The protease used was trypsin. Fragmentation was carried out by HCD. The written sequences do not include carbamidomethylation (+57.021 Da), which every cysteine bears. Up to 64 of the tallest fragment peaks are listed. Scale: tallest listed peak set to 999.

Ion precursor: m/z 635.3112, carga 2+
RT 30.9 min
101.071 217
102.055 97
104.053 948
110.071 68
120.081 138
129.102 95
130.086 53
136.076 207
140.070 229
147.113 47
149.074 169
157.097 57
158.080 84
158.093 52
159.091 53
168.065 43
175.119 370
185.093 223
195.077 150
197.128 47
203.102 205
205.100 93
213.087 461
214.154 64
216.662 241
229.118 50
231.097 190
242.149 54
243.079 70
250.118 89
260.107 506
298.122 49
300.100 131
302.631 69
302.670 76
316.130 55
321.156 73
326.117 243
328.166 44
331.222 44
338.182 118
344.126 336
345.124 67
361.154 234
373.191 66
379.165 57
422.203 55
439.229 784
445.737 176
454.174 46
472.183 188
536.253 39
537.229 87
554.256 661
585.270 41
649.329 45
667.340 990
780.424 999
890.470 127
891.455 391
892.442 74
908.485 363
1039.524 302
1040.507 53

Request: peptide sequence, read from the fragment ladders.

The precursor ion at m/z 635.3112 carries charge 2+, so its neutral mass is 1268.608 Da.

Reading from the C-terminal end, the y series starts at water plus a proton (19.018):
y1 175.119: +156.101 = R
y2 338.182: +163.063 = Y
y3 439.229: +101.047 = T
y4 554.256: +115.027 = D
y5 667.340: +113.084 = L/I
y6 780.424: +113.084 = L/I
y7 908.485: +128.061 = Q
y8 1039.524: +131.039 = M
Between the last y ion and the whole peptide (MH+): 230.09 = a mass that would fit E + T, or M + V

Putting the steps together: (230.09 Da)MQLLDTYR. This is not a full sequence. I and L are not distinguished.

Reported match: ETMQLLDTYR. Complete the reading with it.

Gap 230.09 -> ET (230.090)
Whole peptide: calculated 1268.607 Da, measured 1268.608.

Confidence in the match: firm
Peak annotations:
  175.12 y1 +R
  338.18 y2 +Y
  439.23 y3 +T
  554.26 y4 +D
  667.34 y5 +L
  780.42 y6 +L
  908.49 y7 +Q
  1039.52 y8 +M
  231.10 b2 +ET
  158.09 y1-NH3
  321.16 y2-NH3
  422.20 y3-NH3
  537.23 y4-NH3
  649.33 y5-H2O
  890.47 y7-H2O
  891.46 y7-NH3
  445.74 y7-H2O++
  213.09 b2-H2O
  344.13 b3-H2O
  472.18 b4-H2O
  585.27 b5-H2O
  102.06 a1
  203.10 a2
  214.15 internal QL-CO
  229.12 internal LD
  242.15 internal QL
  260.11 internal MQ
  361.15 internal TMQ
  373.19 internal MQL
  101.07 Imm-Q
  104.05 Imm-M
  136.08 Imm-Y